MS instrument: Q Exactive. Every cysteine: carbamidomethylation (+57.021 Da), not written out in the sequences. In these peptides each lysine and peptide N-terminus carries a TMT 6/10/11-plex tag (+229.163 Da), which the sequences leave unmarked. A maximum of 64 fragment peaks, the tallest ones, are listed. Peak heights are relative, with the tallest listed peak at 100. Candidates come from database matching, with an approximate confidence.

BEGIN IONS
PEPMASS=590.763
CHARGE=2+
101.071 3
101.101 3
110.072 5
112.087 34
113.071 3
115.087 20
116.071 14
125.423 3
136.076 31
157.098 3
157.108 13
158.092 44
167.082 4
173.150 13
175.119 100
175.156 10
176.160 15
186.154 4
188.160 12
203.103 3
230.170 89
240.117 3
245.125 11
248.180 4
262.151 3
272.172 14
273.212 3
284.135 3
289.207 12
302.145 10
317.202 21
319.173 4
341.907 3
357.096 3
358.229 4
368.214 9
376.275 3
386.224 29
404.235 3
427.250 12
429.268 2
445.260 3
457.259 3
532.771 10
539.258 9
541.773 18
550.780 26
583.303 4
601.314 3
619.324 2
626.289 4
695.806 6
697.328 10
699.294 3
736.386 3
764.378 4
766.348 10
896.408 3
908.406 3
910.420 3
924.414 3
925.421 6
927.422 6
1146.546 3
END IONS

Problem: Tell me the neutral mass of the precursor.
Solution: Subtract 1.00728 from the m/z and multiply the result by 2: 1179.511 Da.

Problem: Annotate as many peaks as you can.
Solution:
y1 +R 175.119
y2 +S 262.151
y3 +G 319.173
y5 +GY 539.258
y6 +S 626.289
y7 +A 697.328
b1 +S 317.202
b5 699.294
y1-H2O 157.108
y1-NH3 158.092
y2-NH3 245.125
y3-NH3 302.145
y8-H3PO4 766.348
b2-H3PO4 386.224
b3-H3PO4 457.259
b5-H3PO4 601.314
b6-H3PO4 764.378
a1 289.207
precursor-H3PO4²⁺ 541.773
imm(R-NH3) 112.087
imm(Y) 136.076
intact tag 230.170

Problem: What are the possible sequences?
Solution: SS[+79.9663]ASGYGSR, 98%

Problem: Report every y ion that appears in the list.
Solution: y1, y2, y3, y5, y6 and y7.

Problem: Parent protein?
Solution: SAFB-like transcription modulator (SLTM, Q9NWH9), residues 922 to 930.

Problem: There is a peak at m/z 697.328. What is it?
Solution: Ion: y7. m/z: 697.328. Corresponds to the last 7 residues (ASGYGSR), charge 1+.